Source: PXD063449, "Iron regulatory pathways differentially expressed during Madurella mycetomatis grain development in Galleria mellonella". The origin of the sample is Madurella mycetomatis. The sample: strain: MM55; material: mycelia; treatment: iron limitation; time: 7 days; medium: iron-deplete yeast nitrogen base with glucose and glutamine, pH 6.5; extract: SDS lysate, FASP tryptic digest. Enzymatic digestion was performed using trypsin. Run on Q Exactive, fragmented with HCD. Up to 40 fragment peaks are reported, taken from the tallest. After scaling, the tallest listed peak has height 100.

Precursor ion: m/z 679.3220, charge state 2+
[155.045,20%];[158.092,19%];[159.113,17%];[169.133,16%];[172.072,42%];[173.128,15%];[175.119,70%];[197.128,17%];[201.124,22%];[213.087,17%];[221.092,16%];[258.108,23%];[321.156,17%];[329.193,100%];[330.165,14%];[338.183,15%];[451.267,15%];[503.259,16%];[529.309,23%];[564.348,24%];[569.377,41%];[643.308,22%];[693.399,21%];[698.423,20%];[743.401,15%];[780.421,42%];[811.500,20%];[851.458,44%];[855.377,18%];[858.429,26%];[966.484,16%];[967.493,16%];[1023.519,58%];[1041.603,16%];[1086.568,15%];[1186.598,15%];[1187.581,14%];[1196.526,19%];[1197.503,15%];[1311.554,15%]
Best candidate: GNYGDASELLYR [0.99]
Modified residues: none; Molecular formula: C59H88N16O21; Matched intensity: 47%; Bond coverage: 10 of 11; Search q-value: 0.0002; Species: Madurella mycetomatis; Specificity: one end was not made by the enzyme
Fragment ions: b2-NH3 155.05, y1-NH3 158.09, b2 172.07, y1 175.12, YG internal 221.09, y2-NH3 321.16, SEL internal 330.17, y2 338.18, y3 451.27, y9-H2O^2 503.26, y4 564.35, y5 693.40, y6 780.42, y7 851.46, y8 966.48, y8+i 967.49, y9 1023.52